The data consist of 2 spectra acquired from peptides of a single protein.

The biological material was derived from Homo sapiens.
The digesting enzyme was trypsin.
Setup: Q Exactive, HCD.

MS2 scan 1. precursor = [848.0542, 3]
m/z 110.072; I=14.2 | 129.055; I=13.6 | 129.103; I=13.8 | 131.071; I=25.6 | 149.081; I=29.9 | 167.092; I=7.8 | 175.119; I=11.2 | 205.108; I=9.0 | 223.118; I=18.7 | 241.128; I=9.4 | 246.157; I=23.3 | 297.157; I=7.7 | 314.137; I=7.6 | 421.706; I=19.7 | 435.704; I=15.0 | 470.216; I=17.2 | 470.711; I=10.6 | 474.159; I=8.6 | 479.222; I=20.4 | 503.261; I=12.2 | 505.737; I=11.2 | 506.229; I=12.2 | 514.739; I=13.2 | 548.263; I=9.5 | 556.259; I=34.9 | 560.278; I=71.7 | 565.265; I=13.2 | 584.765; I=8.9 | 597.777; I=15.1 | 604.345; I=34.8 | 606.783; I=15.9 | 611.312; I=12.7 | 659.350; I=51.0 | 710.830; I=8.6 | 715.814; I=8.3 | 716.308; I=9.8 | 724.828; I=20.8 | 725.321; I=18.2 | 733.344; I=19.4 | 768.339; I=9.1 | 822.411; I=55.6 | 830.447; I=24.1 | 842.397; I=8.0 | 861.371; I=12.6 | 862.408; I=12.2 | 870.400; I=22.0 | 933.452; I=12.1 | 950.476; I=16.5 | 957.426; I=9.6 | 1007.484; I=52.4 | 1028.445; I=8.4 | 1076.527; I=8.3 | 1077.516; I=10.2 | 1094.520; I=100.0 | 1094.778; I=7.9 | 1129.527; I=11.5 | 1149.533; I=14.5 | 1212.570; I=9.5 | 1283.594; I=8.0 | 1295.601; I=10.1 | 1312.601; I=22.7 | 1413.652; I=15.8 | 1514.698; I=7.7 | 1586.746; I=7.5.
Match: NNYRNAHSATTW[Dioxidation]SGQYVGGAEAR [very likely, 90%]
Labelled peaks:
- y11, 1094.520
- y6, 560.278
- y8, 822.411
- y10, 1007.484
- y7, 659.350
- b10-H2O++, 556.259
- y2, 246.157
- y12, 1312.601
- b7, 870.400
- b12++, 724.828
- b8++, 479.222
- b6, 733.344
- b8-H2O++, 470.216
- y9, 950.476
- b11-H2O++, 606.783
- y13, 1413.652
- b7++, 435.704
- immonium H, 110.072
- b9++, 514.739
- b10++, 565.265
- b9-NH3++, 506.229
- y5, 503.261
- y9-NH3, 933.452
- b10, 1129.527
- y1, 175.119
- b9-H2O++, 505.737
- b8-NH3++, 470.711
- y11-NH3, 1077.516
- b6-NH3, 716.308
- b8, 957.426
- b4, 548.263
- b11-H2O, 1212.570
- b13++, 768.339
- y11-H2O, 1076.527
- b12-H2O++, 715.814
- y14, 1514.698

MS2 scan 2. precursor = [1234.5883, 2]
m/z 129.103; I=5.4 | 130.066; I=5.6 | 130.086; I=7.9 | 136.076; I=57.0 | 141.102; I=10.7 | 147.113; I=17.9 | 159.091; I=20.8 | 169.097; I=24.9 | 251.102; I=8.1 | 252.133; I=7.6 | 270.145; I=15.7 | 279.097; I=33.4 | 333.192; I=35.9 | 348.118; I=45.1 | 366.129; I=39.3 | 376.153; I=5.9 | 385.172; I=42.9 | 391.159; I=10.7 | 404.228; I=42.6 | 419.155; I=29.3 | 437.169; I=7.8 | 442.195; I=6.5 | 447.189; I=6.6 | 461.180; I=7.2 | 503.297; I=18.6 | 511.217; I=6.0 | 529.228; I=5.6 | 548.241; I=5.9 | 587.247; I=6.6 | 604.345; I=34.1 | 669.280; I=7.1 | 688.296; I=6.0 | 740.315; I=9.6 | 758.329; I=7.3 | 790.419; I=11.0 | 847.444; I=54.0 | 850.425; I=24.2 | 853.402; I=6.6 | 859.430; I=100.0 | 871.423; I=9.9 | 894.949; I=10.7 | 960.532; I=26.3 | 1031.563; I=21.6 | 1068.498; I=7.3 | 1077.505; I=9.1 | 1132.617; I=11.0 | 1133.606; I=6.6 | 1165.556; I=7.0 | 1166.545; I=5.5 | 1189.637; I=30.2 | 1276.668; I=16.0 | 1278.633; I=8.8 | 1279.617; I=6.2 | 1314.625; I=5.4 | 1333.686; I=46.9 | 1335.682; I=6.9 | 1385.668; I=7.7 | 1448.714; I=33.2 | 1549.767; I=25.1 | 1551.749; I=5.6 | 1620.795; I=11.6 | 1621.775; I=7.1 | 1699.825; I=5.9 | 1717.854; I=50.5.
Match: TGRYDSAPATDGSGTALGWTVAWK [near certain, 99%]
Labelled peaks:
- y17++, 859.430
- immonium Y, 136.076
- y7, 847.444
- y17, 1717.854
- y13, 1333.686
- int. YDS-H2O, 348.118
- int. PATD, 385.172
- y3, 404.228
- int. YDS, 366.129
- y2, 333.192
- y5, 604.345
- int. YD, 279.097
- y14, 1448.714
- y11, 1189.637
- y8, 960.532
- y15, 1549.767
- int. AP, 169.097
- y17-H2O++, 850.425
- y9, 1031.563
- immonium W, 159.091
- y4, 503.297
- y1, 147.113
- y12, 1276.668
- int. PAT, 270.145
- y16, 1620.795
- y6, 790.419
- y10, 1132.617
- y18++, 894.949
- int. AP-CO, 141.102
- y21++, 1077.505
- int. YD-CO, 251.102
- y1-NH3, 130.086
- int. YDSA, 437.169
- int. PAT-H2O, 252.133
- b22++, 1068.498
- int. PATDG, 442.195
- int. PATDGS, 529.228
- y1-H2O, 129.103

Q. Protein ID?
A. Streptavidin (P22629, Streptomyces avidinii).

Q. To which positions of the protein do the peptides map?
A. TGRYDSAPATDGSGTALGWTVAWK (81-104), NNYRNAHSATTWSGQYVGGAEAR (105-127).

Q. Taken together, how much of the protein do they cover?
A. Residue count: 47 covered of 183 total (26%).